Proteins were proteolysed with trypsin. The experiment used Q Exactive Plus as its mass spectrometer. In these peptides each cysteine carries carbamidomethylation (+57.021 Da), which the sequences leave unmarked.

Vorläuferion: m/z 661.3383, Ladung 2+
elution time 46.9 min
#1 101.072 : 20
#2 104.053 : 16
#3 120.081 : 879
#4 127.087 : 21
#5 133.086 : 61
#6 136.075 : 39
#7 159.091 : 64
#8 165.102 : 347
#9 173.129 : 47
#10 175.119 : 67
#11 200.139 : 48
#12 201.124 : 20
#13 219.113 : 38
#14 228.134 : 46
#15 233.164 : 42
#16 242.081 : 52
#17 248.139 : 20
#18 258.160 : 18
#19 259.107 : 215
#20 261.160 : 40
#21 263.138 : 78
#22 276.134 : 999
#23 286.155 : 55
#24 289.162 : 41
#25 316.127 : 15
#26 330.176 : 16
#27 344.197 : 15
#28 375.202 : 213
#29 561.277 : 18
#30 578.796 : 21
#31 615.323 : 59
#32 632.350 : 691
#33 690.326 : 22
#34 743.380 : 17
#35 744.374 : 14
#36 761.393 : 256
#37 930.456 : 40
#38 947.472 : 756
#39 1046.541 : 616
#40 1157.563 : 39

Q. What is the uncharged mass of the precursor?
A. Taking the proton mass 1.00728 off the m/z and then multiplying by 2 gives 1320.662 Da.

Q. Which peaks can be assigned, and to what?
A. 101.072 (imm(Q)); 120.081 (imm(F)); 159.091 (imm(W)); 175.119 (y1+); 200.139 (internal-QV-CO); 228.134 (internal-QV); 248.139 (a2+); 258.160 (internal-VW-CO); 259.107 (b2-NH3+); 276.134 (b2+); 286.155 (internal-VW); 289.162 (y2+); 316.127 (internal-WE); 344.197 (internal-PFV); 375.202 (b3+); 561.277 (b4+); 578.796 (y9-H2O++); 615.323 (y5-NH3+); 632.350 (y5+); 690.326 (b5+); 743.380 (y6-H2O+); 744.374 (y6-NH3+); 761.393 (y6+); 947.472 (y7+); 1046.541 (y8+); 1157.563 (y9-NH3+)

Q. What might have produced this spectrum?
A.
1. FQVWEPFVNR: 0.99

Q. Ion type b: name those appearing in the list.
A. b2, b3, b4 and b5.

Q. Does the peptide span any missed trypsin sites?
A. None were missed.